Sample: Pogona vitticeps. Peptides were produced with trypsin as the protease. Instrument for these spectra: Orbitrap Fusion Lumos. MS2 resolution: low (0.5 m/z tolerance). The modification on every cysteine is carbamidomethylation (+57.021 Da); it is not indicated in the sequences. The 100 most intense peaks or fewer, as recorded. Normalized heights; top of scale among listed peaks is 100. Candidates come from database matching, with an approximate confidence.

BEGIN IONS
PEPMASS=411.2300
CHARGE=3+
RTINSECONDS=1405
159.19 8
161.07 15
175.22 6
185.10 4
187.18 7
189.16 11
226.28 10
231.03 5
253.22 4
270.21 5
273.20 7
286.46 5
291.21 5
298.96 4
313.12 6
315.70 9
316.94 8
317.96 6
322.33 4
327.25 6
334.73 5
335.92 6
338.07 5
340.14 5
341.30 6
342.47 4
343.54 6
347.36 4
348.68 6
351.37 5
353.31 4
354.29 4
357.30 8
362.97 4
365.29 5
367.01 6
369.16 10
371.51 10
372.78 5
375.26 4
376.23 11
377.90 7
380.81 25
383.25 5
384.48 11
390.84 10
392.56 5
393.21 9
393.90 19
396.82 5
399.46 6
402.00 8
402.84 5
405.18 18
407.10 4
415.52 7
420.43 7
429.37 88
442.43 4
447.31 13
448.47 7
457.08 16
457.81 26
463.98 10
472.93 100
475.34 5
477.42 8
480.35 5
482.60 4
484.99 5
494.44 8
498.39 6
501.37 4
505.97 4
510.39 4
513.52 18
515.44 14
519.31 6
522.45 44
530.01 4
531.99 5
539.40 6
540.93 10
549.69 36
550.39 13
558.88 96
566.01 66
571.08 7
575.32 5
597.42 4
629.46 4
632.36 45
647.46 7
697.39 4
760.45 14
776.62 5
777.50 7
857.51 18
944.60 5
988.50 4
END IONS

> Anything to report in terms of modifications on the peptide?
No, there is none to report.

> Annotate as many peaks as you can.
175.22 y1
376.23 y3
447.31 y4
575.32 y5
632.36 y6
760.45 y7
380.81 y7(2+)
857.51 y8
429.37 y8(2+)
944.60 y9
472.93 y9(2+)
315.70 y9(3+)
522.45 y10(2+)
566.01 y11(2+)
189.16 b2
375.26 b4
393.21 b8(2+)
463.98 y9-H2O(2+)
513.52 y10-H2O(2+)
270.21 b3-H2O
357.30 b4-H2O
384.48 b8-H2O(2+)
161.07 a2

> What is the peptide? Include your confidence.
TSVSPKGKANSR, probability 0.99